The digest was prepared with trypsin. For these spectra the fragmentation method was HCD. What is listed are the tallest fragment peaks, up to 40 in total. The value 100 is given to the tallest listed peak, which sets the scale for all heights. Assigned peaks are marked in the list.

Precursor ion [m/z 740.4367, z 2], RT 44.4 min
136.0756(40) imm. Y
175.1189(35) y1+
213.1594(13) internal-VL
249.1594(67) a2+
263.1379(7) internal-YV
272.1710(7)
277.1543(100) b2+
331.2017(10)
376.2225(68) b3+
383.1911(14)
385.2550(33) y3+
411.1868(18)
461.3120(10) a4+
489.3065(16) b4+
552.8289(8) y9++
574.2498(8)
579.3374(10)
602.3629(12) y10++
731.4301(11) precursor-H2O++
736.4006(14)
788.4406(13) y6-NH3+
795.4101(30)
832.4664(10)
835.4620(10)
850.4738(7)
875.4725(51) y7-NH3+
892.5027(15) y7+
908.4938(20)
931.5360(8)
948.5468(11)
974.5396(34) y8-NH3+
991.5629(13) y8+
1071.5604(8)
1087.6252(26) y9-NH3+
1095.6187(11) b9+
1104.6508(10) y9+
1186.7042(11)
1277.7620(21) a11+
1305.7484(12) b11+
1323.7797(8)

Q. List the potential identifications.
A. LYVLVSTYRPLR, probability 0.99